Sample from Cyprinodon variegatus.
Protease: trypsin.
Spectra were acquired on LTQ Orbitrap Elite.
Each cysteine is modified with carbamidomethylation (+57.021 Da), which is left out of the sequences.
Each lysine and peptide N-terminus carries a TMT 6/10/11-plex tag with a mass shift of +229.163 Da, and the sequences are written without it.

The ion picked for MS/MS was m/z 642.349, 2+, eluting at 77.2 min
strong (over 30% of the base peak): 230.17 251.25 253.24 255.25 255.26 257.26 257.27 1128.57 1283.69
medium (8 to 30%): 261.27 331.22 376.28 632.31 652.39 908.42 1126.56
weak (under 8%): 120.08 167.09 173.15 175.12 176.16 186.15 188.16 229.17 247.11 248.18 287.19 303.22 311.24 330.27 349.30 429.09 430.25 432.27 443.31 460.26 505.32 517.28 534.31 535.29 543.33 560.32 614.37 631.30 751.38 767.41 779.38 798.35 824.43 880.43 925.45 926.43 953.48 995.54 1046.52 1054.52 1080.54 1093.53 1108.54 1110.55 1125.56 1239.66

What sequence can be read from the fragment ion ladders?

Precursor m/z = 642.349, charge = 2+, neutral mass = 1282.683 Da.

The y series is read from the C-terminus and starts from water plus a proton (19.018):
y1 376.28: +357.26 = K(+229.16)
y2 505.32: +129.04 = E
y3 652.39: +147.07 = F
y4 767.41: +115.02 = D
y5 824.43: +57.02 = G
y6 953.48: +129.05 = E
From the final y ion to the full peptide (MH+): 330.21 = T with the terminal +229.16

b series, read from the N-terminus, beginning at a proton (1.007):
b1 331.22: +330.21 = T with the terminal +229.16
b2 460.26: +129.04 = E
b3 517.28: +57.02 = G
b4 632.31: +115.03 = D
b5 779.38: +147.07 = F
b6 908.42: +129.04 = E
What remains between the final b ion and the whole peptide (MH+, less water)? 357.26 = K(+229.16)

Calculated mass 1282.681 Da; matched peptide TEGDFEK.

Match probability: 99%
Matched peaks: y1 = 376.28 | y2 = 505.32 | y3 = 652.39 | y4 = 767.41 | y5 = 824.43 | y6 = 953.48 | b1 = 331.22 | b2 = 460.26 | b3 = 517.28 | b4 = 632.31 | b5 = 779.38 | b6 = 908.42 | a1 = 303.22 | a2 = 432.27 | a5 = 751.38 | a6 = 880.43 | p = 1283.69 | immonium F = 120.08 | tag ion = 230.17